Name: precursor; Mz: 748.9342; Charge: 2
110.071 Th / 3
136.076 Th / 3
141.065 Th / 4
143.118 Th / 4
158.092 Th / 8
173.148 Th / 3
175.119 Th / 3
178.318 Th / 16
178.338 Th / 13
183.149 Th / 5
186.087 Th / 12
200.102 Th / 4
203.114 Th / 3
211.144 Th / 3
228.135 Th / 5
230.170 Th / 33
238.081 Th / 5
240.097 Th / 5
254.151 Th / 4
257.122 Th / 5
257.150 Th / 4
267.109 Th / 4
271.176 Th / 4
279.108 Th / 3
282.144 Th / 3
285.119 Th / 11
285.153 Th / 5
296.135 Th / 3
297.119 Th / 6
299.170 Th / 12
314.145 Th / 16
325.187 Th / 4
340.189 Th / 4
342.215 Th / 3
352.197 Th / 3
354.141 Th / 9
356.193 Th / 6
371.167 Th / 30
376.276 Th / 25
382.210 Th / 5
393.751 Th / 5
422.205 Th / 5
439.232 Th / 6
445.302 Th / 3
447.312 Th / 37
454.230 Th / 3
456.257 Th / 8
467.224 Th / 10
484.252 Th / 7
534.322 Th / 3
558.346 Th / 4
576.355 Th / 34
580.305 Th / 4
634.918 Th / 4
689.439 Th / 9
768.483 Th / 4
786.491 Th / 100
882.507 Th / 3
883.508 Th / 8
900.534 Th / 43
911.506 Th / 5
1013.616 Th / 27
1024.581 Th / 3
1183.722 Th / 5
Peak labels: 376.276 -> y1+ +K[TMT6plex] | 447.312 -> y2+ +A | 576.355 -> y3+ +E | 689.439 -> y4+ +I | 786.491 -> y5+ +P | 900.534 -> y6+ +N | 1013.616 -> y7+ +I | 1183.722 -> y9+ +GI | 186.087 -> b2+ +NA | 314.145 -> b3+ +Q | 371.167 -> b4+ +G | 484.252 -> b5+ +I | 558.346 -> y3-H2O+ | 768.483 -> y5-H2O+ | 883.508 -> y6-NH3+ | 296.135 -> b3-H2O+ | 297.119 -> b3-NH3+ | 354.141 -> b4-NH3+ | 467.224 -> b5-NH3+ | 580.305 -> b6-NH3+ | 158.092 -> a2+ | 456.257 -> a5+ | 183.149 -> int(PI-CO) | 200.102 -> int(AQ) | 211.144 -> int(PI) | 228.135 -> int(IN) | 257.122 -> int(AQG) | 299.170 -> int(QGI) | 325.187 -> int(INP) | 340.189 -> int(PIE) | 454.230 -> int(NPIE) | 230.170 -> tag ion
Proposed peptides:
1. NAQGIINPIEAK[TMT6plex] - 99%
Mass error: -1.5 ppm
Backbone bonds with an ion: 10 of 11
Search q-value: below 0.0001
Protein's organism: Homo sapiens
Precursor neutral mass: 1495.854 Da
Order taken from the database: N1-A2

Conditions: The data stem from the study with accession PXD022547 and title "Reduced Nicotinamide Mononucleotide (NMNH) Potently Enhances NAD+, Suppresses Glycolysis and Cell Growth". Organism(s): Homo sapiens. Conditions of this sample: material: cultured cells. The protease here was trypsin. Measured on Orbitrap Fusion Lumos (HCD).